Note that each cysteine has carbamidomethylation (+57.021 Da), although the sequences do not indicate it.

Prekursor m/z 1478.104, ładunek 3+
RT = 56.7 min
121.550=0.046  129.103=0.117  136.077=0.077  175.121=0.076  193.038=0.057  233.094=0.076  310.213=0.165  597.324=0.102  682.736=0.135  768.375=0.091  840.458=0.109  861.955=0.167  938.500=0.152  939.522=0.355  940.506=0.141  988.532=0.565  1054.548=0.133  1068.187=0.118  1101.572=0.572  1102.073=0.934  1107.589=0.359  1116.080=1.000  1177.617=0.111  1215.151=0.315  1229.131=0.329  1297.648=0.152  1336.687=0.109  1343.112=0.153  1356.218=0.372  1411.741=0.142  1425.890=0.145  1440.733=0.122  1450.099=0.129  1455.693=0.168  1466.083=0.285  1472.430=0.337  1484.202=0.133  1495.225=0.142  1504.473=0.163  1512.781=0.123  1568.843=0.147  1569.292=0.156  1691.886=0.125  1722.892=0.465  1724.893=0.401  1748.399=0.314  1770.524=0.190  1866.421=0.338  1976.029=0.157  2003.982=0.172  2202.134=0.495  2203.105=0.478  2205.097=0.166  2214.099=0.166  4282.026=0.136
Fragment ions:
136.077  immonium Y
175.121  y1
310.213  b3-H2O
840.458  b7
861.955  y14(2+)
938.500  y7
939.522  b8
988.532  y17(2+)
1054.548  b9
1101.572  y19(2+)
1102.073  y19(2+) iso1
1107.589  b19-NH3(2+)
1116.080  b19(2+)
1215.151  y21(2+)
1229.131  b21(2+)
1297.648  b11
1472.430  parent-NH3(3+)
1722.892  y14
1976.029  y17
2003.982  b17
2202.134  y19
2214.099  b19-NH3
Likeliest peptide: LTLVFEHVDQDLTTYLDKVPEPGVPTETIKDMMFQLLR
Confidence in the match: 0.90
Competing matches: -
Mods: none | Calculated mass: 4431.2746 Da | Organism: Homo sapiens | Residues whose order the peaks leave open: L1-H7, Q10-D11, L12-D17, K18-V19, P20-E21, P22-V24, P25-D31, M32-L37

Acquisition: The sample originates from Homo sapiens. Protease: trypsin. Fragmentation by HCD.